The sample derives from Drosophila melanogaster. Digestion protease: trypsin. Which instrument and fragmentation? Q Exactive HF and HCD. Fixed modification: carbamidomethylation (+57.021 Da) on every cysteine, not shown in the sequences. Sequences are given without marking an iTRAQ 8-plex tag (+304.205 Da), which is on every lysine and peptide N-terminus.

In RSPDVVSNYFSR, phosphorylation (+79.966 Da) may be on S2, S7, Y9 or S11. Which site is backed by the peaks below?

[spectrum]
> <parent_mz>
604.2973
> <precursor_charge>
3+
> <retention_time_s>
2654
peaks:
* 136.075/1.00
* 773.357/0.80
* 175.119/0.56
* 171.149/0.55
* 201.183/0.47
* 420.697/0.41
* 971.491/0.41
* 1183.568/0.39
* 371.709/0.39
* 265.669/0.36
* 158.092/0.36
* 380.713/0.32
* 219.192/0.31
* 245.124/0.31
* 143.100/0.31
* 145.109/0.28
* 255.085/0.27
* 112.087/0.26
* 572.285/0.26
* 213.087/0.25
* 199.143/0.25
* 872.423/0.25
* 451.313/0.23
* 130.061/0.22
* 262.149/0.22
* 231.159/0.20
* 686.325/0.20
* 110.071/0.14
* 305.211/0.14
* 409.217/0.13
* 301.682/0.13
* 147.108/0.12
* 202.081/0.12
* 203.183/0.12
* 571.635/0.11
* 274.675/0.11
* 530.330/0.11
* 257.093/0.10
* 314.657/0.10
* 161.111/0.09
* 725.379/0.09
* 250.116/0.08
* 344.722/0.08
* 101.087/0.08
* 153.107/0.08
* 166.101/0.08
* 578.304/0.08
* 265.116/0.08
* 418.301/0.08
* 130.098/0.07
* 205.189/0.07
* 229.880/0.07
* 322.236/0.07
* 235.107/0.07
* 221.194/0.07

The location is S2: RS(+79.97)PDVVSNYFSR. S2 accounts for b4++ at 420.697, y6 at 773.357 and y8 at 971.491, which S7 cannot do. A modification at S2 accounts for b4++ at 420.697, y6 at 773.357 and y8 at 971.491, whereas one at Y9 does not. S2, not S11, is consistent with b4++ at 420.697, y6 at 773.357 and y8 at 971.491.

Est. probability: 99%
Explained peaks: imm(R-NH3) at 112.087; imm(Y) at 136.075; y1-NH3 at 158.092; internal VV-CO at 171.149; y1 at 175.119; internal VV at 199.143; internal SN at 202.081; internal PD at 213.087; b1++ at 231.159; internal FS at 235.107; y2-NH3 at 245.124; y2 at 262.149; b2-H3PO4++ at 265.669; cleaved tag at 305.211; b2++ at 314.657; b4-H3PO4++ at 371.709; y3 at 409.217; b4++ at 420.697; b2-H3PO4 at 530.330; p-H3PO4+++ at 571.635; y4 at 572.285; y5 at 686.325; y6 at 773.357; y7 at 872.423; y8 at 971.491; y10 at 1183.568